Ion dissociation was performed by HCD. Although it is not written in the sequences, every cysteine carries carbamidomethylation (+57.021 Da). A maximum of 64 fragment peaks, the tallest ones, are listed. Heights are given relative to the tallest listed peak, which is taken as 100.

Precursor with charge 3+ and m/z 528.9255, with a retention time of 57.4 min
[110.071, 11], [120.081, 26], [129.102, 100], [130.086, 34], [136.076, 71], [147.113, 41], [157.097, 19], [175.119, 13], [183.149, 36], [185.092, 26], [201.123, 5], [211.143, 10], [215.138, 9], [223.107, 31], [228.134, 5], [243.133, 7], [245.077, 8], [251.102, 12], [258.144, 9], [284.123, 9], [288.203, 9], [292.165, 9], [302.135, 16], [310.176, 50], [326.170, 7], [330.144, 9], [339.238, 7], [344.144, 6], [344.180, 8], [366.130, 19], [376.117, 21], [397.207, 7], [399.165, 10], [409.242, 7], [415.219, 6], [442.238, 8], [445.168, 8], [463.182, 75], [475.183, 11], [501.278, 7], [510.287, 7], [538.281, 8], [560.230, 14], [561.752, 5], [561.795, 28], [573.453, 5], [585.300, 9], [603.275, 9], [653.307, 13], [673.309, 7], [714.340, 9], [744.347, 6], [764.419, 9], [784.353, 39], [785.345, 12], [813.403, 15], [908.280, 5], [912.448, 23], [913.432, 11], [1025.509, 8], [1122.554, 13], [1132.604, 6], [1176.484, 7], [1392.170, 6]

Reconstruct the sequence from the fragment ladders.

The precursor m/z of 528.9255 at charge 3+ translates to a neutral mass of 1583.755 Da.

y series, C-terminal end first, starting from the mass of water plus a proton (19.018):
y1 147.113: +128.095 = K
y2 310.176: +163.063 = Y
y3 409.242: +99.066 = V
y4 538.281: +129.039 = E
y5 653.307: +115.026 = D
y6 784.353: +131.046 = M
y7 912.448: +128.095 = K
Beyond the last y ion, up to the whole peptide (MH+): 672.31 = a gap of unknown composition

b-ion series, N-terminus onward, starting at 1.007 (a proton):
b2 185.092: +184.085 = perhaps P + S (order unknown)
b4 463.182: +278.090 = perhaps D + Y, or F + M, or M + M(+15.99) (order unknown)
b5 560.230: +97.048 = P
b6 673.309: +113.079 = L/I

Putting the steps together: <gap 184.085><gap 278.090>PLKMDEVYK. This is not a full sequence. Read L as L or I.

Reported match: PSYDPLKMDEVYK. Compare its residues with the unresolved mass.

PS weighs 184.085, for the gap of 184.085.
YD weighs 278.090, for the gap of 278.090.
The peptide's calculated mass is 1583.754 Da.

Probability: 99%
Fragment assignments: {"129.102": "y(1)-H2O", "463.182": "b(4)", "136.076": "imm Y", "310.176": "y(2)", "147.113": "y(1)", "784.353": "y(6)", "183.149": "internal-PL-CO", "130.086": "y(1)-NH3", "223.107": "internal-SY-CO", "561.795": "y(9)²⁺", "185.092": "b(2)", "912.448": "y(7)", "376.117": "internal-MDE", "366.130": "internal-SYD", "157.097": "a(2)", "560.230": "b(5)", "653.307": "y(5)", "251.102": "internal-SY", "475.183": "internal-MDEV", "211.143": "internal-PL", "292.165": "y(2)-H2O", "330.144": "b(3)-H2O", "538.281": "y(4)", "245.077": "internal-DE", "445.168": "b(4)-H2O", "409.242": "y(3)", "339.238": "internal-PLK", "326.170": "internal-DPL", "673.309": "b(6)", "744.347": "y(12)²⁺", "344.144": "internal-DEV"}